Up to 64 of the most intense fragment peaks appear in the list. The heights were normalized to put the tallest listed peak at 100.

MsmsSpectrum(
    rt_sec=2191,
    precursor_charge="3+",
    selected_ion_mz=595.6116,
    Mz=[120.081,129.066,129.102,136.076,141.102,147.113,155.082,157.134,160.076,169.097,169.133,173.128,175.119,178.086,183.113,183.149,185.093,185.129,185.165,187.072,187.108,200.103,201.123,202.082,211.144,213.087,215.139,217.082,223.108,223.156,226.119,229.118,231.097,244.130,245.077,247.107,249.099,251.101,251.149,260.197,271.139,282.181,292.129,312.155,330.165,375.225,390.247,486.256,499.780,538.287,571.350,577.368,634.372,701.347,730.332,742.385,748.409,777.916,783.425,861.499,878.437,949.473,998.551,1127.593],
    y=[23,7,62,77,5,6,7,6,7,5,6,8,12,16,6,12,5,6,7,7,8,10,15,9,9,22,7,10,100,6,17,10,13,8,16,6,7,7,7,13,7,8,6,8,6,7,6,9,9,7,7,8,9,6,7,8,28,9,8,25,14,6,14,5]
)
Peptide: SYDEYEHLNAQLFR
Estimated probability: 0.99
Alternative assignments: none
Chemical formula: C80H113N21O26; Monoisotopic mass: 1783.8166 Da; Cleavages seen: 7 of 13; Precursor neutral mass: 1783.813 Da; Order not shown by the fragments: S1-Y2, D3-Y5, A10-F13
Fragment assignments: 120.081 is Imm-F, 136.076 is Imm-Y, 175.119 is y1, 223.108 is a2, 251.101 is b2, 499.780 is y8^2+, 634.372 is y5, 701.347 is y11-H2O^2+, 748.409 is y6, 861.499 is y7, 998.551 is y8, 1127.593 is y9
Looks chimeric with: AGAAAIVAPIAPFEDSRK/3 at m/z 595.33, with 129.066 is b2, 147.113 is y1, 200.103 is b3, 271.139 is b4, 390.247 is y3, 878.437 is y7, 949.473 is y8

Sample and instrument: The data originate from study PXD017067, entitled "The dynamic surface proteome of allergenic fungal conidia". Recorded for this sample: organism: Alternaria alternata; material: resting conidia. The peptides come from proteins digested with trypsin. Instrument = Q Exactive.